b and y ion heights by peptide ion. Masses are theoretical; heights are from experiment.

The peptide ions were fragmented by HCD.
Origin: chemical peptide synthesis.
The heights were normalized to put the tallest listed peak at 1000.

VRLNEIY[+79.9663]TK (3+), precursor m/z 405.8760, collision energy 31
147.113  180 = y1, 242.156  20 = b4^2, 248.160  210 = y2, 256.177  110 = b2, 302.641  20 = y4^2,
306.677  30 = b5^2, 369.261  50 = b3, 483.304  310 = b4, 491.190  1000 = y3, 558.776  30 = y8^2,
604.274  170 = y4, 612.346  600 = b5, 725.430  20 = b6, 733.317  10 = y5

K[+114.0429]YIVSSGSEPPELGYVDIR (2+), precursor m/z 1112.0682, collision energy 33
175.119  190 = y1, 288.203  690 = y2, 403.230  60 = y3, 406.208  140 = b2, 502.298  40 = y4,
519.293  390 = b3, 531.285  60 = y9^2, 579.811  40 = y10^2, 618.361  180 = b4, 665.362  30 = y5,
705.393  90 = b5, 722.383  120 = y6, 792.425  60 = b6, 835.467  110 = y7, 964.510  40 = y8,
1061.563  90 = y9, 1065.521  90 = b9, 1158.615  1000 = y10, 1287.658  100 = y11, 1374.690  70 = y12,
1431.711  220 = y13, 1518.743  170 = y14, 1605.776  420 = y15, 1704.844  260 = y16, 1817.928  60 = y17

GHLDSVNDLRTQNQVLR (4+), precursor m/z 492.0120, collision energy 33
175.119  410 = y1, 195.088  560 = b2, 288.203  490 = y2, 308.172  230 = b3, 387.271  420 = y3,
423.199  200 = b4, 507.794  160 = y8^2, 510.231  640 = b5, 515.330  110 = y4, 554.281  20 = b10^2,
564.336  1000 = y9^2, 604.805  80 = b11^2, 609.299  150 = b6, 621.849  500 = y10^2, 629.373  100 = y5,
668.834  40 = b12^2, 678.871  990 = y11^2, 723.342  20 = b7, 725.855  50 = b13^2, 757.432  40 = y6,
829.434  20 = y14^2, 838.369  50 = b8, 858.479  90 = y7

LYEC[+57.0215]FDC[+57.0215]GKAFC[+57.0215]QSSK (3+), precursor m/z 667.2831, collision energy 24
277.155  200 = b2, 406.197  40 = b3, 506.748  10 = y9^2, 586.763  40 = y10^2, 609.266  20 = y5,
644.276  50 = y11^2, 717.811  110 = y12^2, 756.334  20 = y6, 797.826  320 = y13^2, 827.372  30 = y7,
862.347  1000 = y14^2, 943.879  260 = y15^2

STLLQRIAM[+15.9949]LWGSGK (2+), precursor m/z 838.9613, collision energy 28
147.113  214 = y1, 204.134  357 = y2, 291.166  428 = y3, 348.188  1000 = y4, 534.267  714 = y5,
647.351  286 = y6, 688.379  143 = y12^2, 693.882  143 = b12^2, 699.415  143 = b6, 744.921  143 = y13^2,
794.387  214 = y7, 812.499  214 = b7, 865.424  214 = y8, 883.536  214 = b8, 1030.571  286 = b9,
1143.655  571 = b10, 1329.735  571 = b11, 1386.756  143 = b12, 1473.788  143 = b13

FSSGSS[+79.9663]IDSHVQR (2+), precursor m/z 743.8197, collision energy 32
175.119  370 = y1, 235.108  340 = b2, 371.186  50 = y6^2, 402.246  320 = y3, 511.227  80 = y8^2,
539.305  260 = y4, 583.253  110 = y10^2, 626.337  760 = y5, 626.770  220 = y11^2, 670.286  140 = y12^2,
741.364  1000 = y6, 854.448  260 = y7, 1021.446  110 = y8, 1165.500  70 = y10

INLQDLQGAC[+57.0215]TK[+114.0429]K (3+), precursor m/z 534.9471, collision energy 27
147.113  80 = y1, 228.134  490 = b2, 325.668  120 = y4^2, 341.218  120 = b3, 361.187  70 = y5^2,
389.251  90 = y2, 389.697  100 = y6^2, 453.727  70 = y7^2, 469.277  60 = b4, 490.298  180 = y3,
510.269  70 = y8^2, 567.782  80 = y9^2, 584.304  430 = b5, 631.812  170 = y10^2, 650.329  560 = y4,
688.354  460 = y11^2, 697.388  120 = b6, 721.366  210 = y5, 728.864  40 = b12^2, 745.375  410 = y12^2,
778.388  1000 = y6, 825.446  30 = b7, 882.468  70 = b8, 906.446  200 = y7, 1019.530  80 = y8,
1134.557  170 = y9, 1262.616  30 = y10

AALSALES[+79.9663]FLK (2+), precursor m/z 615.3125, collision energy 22
143.081  90 = b2, 147.113  100 = y1, 256.166  270 = b3, 343.198  180 = b4, 414.235  160 = b5,
527.319  60 = b6, 544.275  760 = y9^2, 574.264  200 = y4, 703.306  210 = y5, 816.390  480 = y6,
887.427  380 = y7, 974.459  1000 = y8, 1087.543  190 = y9

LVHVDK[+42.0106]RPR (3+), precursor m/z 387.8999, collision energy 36
175.119  150 = y1, 213.160  20 = b2, 272.172  250 = y2, 299.693  1000 = y4^2, 350.219  50 = b3,
357.206  90 = y5^2, 406.741  230 = y6^2, 475.270  320 = y7^2, 524.804  60 = y8^2, 564.314  10 = b5,
598.378  100 = y4, 713.405  60 = y5, 812.474  50 = y6

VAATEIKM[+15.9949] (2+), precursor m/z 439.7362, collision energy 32
166.053  290 = y1, 171.113  1000 = b2, 242.150  80 = b3, 294.148  980 = y2, 319.165  30 = y5^2,
407.232  380 = y3, 536.275  170 = y4, 637.323  260 = y5, 708.360  470 = y6, 779.397  320 = y7

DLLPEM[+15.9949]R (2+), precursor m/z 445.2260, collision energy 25
229.118  560 = b2, 274.628  210 = y4^2, 322.154  40 = y2, 331.171  140 = y5^2, 342.202  50 = b3,
451.197  30 = y3, 548.250  1000 = y4, 661.334  180 = y5

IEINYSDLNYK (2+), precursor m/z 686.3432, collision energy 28
147.113  150 = y1, 243.134  1000 = b2, 310.176  100 = y2, 356.218  80 = b3, 424.219  120 = y3,
470.261  70 = b4, 537.303  140 = y4, 565.280  60 = y9^2, 633.324  70 = b5, 652.330  120 = y5,
739.362  430 = y6, 902.425  390 = y7, 1016.468  590 = y8, 1062.510  30 = b9, 1129.552  560 = y9,
1258.595  150 = y10

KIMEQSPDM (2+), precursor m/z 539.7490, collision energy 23
150.058  528 = y1, 242.186  83 = b2, 265.085  83 = y2, 362.138  944 = y3, 373.227  278 = b3,
449.170  611 = y4, 465.223  111 = b8^2, 502.269  139 = b4, 577.229  83 = y5, 630.328  417 = b5,
706.271  139 = y6, 717.360  917 = b6, 814.413  56 = b7, 837.312  111 = y7, 929.440  1000 = b8

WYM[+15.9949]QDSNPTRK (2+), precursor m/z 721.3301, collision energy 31
147.113  30 = y1, 303.214  50 = y2, 350.150  400 = b2, 404.262  50 = y3, 497.185  260 = b3,
501.314  870 = y4, 546.759  790 = y9^2, 615.357  210 = y5, 628.290  620 = y10^2, 648.277  40 = b10^2,
702.389  980 = y6, 740.271  110 = b5, 817.416  660 = y7, 941.346  90 = b7, 945.475  1000 = y8,
1092.510  880 = y9, 1255.574  210 = y10